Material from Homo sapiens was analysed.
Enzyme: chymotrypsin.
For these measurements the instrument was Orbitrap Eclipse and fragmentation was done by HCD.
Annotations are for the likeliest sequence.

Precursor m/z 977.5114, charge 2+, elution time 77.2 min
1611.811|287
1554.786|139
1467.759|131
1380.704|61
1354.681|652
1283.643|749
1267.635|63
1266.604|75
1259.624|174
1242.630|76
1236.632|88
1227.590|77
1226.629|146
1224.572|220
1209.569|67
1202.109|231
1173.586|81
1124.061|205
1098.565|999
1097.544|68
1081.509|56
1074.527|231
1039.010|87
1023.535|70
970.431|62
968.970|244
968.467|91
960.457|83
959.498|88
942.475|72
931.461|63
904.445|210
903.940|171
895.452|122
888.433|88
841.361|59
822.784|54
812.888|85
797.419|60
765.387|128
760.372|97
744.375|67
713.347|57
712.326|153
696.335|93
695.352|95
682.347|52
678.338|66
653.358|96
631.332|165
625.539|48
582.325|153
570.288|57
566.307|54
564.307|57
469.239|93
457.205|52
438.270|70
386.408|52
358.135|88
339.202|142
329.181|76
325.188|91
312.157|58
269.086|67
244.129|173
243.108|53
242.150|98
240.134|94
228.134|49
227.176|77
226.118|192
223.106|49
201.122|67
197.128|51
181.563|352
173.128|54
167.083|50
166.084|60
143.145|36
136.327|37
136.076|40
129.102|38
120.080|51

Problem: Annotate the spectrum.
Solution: internal-TV-28 = 173.128 | internal-TV = 201.122 | b3-18 = 226.118 | internal-LQ = 242.150 | b3 = 244.129 | b4-18 = 325.188 | internal-ATVG = 329.181 | internal-QPL = 339.202 | b6-18 = 469.239 | b7-18 = 582.325 | y5 = 631.332 | b8-18 = 653.358 | y6 = 760.372 | y15-18(2+) = 797.419 | y7 = 888.433 | y9 = 1098.565 | y10 = 1226.629 | y11-17 = 1266.604 | y11 = 1283.643 | y12 = 1354.681 | y13 = 1467.759 | y14 = 1554.786 | y15 = 1611.811

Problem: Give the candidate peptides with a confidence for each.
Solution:
* AATVGSLAGQPLQERAQAW: 99%

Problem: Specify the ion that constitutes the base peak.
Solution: m/z 1098.565 is labelled y9, which refers to the last 9 residues (PLQERAQAW), charge 1+.

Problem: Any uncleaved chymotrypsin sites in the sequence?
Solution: Yes, 2; the enzyme did not cut after L7 and L12.